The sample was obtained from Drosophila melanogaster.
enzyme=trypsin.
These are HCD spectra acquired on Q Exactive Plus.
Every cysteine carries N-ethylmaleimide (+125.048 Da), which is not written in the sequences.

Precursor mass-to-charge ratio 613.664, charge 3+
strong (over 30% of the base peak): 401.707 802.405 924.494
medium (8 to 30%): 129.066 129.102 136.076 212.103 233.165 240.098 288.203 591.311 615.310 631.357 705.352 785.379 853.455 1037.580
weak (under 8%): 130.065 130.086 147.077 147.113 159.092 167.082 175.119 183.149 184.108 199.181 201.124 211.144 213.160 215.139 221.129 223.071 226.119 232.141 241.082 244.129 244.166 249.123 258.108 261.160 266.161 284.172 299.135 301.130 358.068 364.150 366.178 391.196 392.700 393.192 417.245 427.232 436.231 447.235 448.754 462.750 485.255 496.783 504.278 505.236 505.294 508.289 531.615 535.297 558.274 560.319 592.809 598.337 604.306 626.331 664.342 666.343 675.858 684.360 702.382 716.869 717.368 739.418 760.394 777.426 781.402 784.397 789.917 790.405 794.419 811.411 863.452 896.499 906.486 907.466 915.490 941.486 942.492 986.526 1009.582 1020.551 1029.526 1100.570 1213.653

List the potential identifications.
LFEVHLNALPNSSEIR (confident, 99%)

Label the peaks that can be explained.
y1 = 175.12, int LP-CO = 183.15, int PN-CO = 184.11, int LP = 211.14, int PN = 212.10, a2 = 233.17, y4-NH3^2 = 244.13, b2 = 261.16, y2 = 288.20, int PNS = 299.14, int EVH = 366.18, y7-H2O^2 = 392.70, y7-NH3^2 = 393.19, y7^2 = 401.71, y3 = 417.25, b7^2 = 427.23, int HLNA = 436.23, b8^2 = 462.75, y9-NH3^2 = 485.26, y4 = 504.28, y5 = 591.31, a5 = 598.34, b5 = 626.33, y12^2 = 675.86, y6 = 705.35, b6 = 739.42, y14-NH3^2 = 781.40, y7-H2O = 784.40, y7-NH3 = 785.38, y14^2 = 789.92, y7 = 802.41, b7 = 853.46, y15^2 = 863.45, a8 = 896.50, b8-H2O = 906.49, b8-NH3 = 907.47, y8 = 915.49, b8 = 924.49, y9 = 986.53, a9 = 1009.58, b9-NH3 = 1020.55, b9 = 1037.58, y10 = 1100.57, y11 = 1213.65
Likely also present: EQFTFDKFYALYHK/3 at m/z 612.97, with y1 = 147.11, b2 = 258.11, y2 = 284.17, y3 = 447.24, y4 = 560.32, y5 = 631.36, y6 = 794.42, y7 = 941.49